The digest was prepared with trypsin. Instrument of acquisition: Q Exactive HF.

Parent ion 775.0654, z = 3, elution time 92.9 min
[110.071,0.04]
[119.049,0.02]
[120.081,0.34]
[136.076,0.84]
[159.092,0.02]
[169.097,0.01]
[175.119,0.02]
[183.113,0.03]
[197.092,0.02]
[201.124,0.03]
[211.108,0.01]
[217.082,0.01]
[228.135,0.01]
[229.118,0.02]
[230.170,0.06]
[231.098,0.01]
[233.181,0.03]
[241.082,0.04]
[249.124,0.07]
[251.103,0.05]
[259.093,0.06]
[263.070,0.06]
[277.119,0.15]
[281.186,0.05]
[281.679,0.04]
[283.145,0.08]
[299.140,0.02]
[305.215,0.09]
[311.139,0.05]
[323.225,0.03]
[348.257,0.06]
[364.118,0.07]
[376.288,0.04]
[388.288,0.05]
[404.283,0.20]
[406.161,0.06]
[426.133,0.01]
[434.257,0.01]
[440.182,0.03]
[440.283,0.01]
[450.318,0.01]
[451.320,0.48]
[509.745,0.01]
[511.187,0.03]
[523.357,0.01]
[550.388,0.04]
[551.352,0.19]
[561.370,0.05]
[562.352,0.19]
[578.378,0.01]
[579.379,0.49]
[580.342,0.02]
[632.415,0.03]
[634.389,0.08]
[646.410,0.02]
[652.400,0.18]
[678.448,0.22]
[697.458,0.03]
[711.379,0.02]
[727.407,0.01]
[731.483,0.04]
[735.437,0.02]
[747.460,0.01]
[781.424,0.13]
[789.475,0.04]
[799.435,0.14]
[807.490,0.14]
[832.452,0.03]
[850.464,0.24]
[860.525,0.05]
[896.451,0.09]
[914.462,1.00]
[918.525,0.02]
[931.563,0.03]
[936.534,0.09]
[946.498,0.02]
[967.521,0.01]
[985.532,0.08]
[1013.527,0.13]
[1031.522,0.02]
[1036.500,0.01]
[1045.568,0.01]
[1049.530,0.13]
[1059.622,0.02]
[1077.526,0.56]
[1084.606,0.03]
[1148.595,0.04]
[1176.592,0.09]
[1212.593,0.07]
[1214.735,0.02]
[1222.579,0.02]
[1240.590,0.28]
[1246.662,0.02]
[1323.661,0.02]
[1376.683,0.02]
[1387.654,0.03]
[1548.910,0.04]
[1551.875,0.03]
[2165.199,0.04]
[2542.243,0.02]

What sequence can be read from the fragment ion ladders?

Precursor m/z 775.0654 at 3+ works out to 2322.174 Da neutral mass.

Series: y; read from: C-terminus; start: water plus a proton (19.018):
y1 451.320: +432.302 = K(+304.21)
y2 579.379: +128.059 = Q
y3 678.448: +99.069 = V
y4 807.490: +129.042 = E
y5 936.534: +129.044 = E
y7 1246.662: +310.128 = perhaps F + Y (order unknown)
MH+ minus the last y ion: 1076.52 = an unresolved gap

Take a proton (1.007) as the start and read the b series from the N-terminus:
b1 404.283: +403.276 = V with the terminal +304.21
b2 551.352: +147.069 = F
b3 652.400: +101.048 = T
b4 799.435: +147.035 = M(+15.99)
b5 914.462: +115.027 = D
b6 1077.526: +163.064 = Y
b7 1240.590: +163.064 = Y
b8 1387.654: +147.064 = F

The match is the peptide (tmtpro)-VFTM(ox)DYYFEEVQK(tmtpro). Its calculated mass is 2322.174 Da.

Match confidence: confident, 99%
Peak labels:
914.46: b5+
136.08: immonium Y
1077.53: b6+
579.38: y2+
451.32: y1+
120.08: immonium F
1240.59: b7+
850.46: b5-CH4SO+
678.45: y3+
404.28: b1+
562.35: y2-NH3+
551.35: b2+
652.40: b3+
277.12: internal FE
799.44: b4+
807.49: y4+
1013.53: b6-CH4SO+
781.42: b4-H2O+
1049.53: a6+
936.53: y5+
305.22: cleaved tag
896.45: b5-H2O+
1176.59: b7-CH4SO+
283.15: internal YF-CO
634.39: b3-H2O+
1212.59: a7+
364.12: internal TM(ox)D
249.12: internal FT
406.16: internal FEE
259.09: internal EE
263.07: internal M(ox)D
561.37: y2-H2O+
311.14: internal YF
376.29: a1+
789.48: y4-H2O+
281.68: y2-NH3++
241.08: internal EE-H2O
440.18: internal YFE
201.12: internal EV-CO
511.19: internal FTM(ox)D
1387.65: b8+
1246.66: y7+
1323.66: b8-CH4SO+
735.44: b4-CH4SO+
918.53: y5-H2O+
229.12: internal EV
1222.58: b7-H2O+
211.11: internal EV-H2O
228.14: internal VQ
523.36: a2+
231.10: internal EE-CO
426.13: internal M(ox)DY